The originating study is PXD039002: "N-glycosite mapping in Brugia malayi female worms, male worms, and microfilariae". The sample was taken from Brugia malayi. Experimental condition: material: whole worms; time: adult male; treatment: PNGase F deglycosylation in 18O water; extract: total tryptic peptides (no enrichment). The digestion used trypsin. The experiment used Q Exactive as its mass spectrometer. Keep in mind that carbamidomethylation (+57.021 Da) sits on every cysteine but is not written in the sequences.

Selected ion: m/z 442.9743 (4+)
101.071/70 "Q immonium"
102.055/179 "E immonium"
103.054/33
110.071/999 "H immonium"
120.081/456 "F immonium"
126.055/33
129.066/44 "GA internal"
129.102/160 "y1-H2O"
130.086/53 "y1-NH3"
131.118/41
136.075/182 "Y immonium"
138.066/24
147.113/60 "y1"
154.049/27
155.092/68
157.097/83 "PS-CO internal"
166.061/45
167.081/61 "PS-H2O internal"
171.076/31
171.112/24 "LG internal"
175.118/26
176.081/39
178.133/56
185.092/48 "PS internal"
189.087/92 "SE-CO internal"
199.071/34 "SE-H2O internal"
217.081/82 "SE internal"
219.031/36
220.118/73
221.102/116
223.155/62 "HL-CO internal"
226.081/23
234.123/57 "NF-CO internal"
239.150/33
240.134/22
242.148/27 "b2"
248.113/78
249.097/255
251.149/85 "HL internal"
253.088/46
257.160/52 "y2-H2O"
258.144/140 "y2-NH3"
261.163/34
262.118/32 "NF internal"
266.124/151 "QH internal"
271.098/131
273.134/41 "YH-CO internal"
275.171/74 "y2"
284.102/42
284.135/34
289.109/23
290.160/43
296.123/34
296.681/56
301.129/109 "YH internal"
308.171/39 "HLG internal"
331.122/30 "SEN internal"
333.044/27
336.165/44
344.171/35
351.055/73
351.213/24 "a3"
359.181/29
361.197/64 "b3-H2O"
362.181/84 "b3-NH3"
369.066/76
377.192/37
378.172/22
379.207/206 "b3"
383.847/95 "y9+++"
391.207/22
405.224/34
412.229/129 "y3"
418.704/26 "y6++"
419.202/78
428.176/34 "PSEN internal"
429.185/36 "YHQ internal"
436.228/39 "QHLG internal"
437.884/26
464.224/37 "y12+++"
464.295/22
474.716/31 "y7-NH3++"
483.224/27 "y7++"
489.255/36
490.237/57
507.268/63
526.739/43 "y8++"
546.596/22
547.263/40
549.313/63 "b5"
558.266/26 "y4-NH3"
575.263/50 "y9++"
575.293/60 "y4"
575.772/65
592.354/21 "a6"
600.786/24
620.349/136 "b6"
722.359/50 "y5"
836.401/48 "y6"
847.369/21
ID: LQHLGAPSENFYHQK
Reliability: 99%
Other possibilities: none found
Chemical formula: C80H117N23O23
Theoretical neutral mass: 1767.8693 Da
Matched intensity: 67%
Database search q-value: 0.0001
Species: Brugia malayi
Residues the ladder does not order: L1-Q2, L4-G5